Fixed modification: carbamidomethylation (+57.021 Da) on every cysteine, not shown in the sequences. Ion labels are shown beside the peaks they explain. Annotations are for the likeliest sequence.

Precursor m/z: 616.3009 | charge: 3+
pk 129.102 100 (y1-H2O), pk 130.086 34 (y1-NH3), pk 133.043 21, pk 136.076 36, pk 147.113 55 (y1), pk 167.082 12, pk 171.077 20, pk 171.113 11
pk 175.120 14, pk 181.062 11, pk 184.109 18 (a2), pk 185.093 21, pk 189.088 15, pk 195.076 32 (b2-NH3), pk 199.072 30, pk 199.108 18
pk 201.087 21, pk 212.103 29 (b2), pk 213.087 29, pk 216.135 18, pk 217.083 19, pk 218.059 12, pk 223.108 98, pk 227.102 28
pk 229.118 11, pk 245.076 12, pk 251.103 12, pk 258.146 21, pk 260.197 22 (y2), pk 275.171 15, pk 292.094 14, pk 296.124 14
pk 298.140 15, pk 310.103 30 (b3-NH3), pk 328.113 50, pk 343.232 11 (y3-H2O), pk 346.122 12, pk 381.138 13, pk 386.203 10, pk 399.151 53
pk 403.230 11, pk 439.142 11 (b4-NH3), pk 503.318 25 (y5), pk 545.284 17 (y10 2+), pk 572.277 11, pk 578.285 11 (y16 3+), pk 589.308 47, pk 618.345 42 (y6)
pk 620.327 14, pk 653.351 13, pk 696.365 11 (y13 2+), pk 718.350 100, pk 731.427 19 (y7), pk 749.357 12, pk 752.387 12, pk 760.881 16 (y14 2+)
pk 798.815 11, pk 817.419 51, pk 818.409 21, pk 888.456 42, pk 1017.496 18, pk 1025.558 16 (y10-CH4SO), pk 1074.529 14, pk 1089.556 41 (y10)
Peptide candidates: {"NPDESSKPNM(+15.99)IDAATLK": 0.95}
PTMs: oxidation on M10; Molecular formula: C76H127N21O30S; Theoretical neutral mass: 1845.8778 Da; Mass error: +1.6 ppm; Share of listed intensity explained: 34%; Bond coverage: 10 of 16; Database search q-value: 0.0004; Measured neutral mass: 1845.881 Da

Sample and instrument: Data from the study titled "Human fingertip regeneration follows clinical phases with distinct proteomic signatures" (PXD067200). Sample origin: Homo sapiens. Conditions of this sample: material: wound fluid; clinical group: fingertip amputation wound; treatment: silicone finger cap. Protease for the digest: trypsin. The mass spectrometer used for acquisition was Q Exactive HF.